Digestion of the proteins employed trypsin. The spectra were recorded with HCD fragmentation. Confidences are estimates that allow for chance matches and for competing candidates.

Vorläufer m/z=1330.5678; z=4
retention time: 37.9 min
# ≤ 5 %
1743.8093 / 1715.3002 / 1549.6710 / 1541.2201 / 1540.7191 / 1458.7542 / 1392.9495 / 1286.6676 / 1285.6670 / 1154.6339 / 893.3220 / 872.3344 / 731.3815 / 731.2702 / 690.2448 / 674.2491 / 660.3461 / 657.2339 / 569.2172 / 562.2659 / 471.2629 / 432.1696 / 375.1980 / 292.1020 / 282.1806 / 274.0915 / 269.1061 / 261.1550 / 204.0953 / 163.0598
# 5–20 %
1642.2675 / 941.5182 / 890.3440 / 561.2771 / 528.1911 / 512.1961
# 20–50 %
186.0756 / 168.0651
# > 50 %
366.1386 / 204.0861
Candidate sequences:
1. MHYDQSQPPYYNVTAMNVPIAVWNGGK, glycosylated (about 2239 Da of glycan, composition uncertain)	strong
Neutral mass: 5318.242 Da
Identified fragments: 261.1550 [y3]; 375.1980 [y4]; 561.2771 [y5]; 660.3461 [y6]; 731.3815 [y7]; 941.5182 [y9]; 471.2629 [y9^2+]; 1154.6339 [y11]; 1285.6670 [y12]; 269.1061 [b2]; 432.1696 [b3]; 890.3440 [b7]; 872.3344 [b7-H2O]; 168.0651 [HexNAc-2H2O oxonium]; 186.0756 [HexNAc-H2O oxonium]; 204.0861 [HexNAc oxonium]; 366.1386 [HexHexNAc oxonium]; 512.1961 [HexHexNAcFuc oxonium]; 528.1911 [Hex2HexNAc oxonium]; 1540.7191 [Y0^2+]; 1642.2675 [Y1^2+]; 1715.3002 [Y1+Fuc^2+]; 1743.8093 [Y2^2+]; 282.1806 [internal-PIA]; 1286.6676 [y12 M+1]; 1541.2201 [Y0^2+ M+1]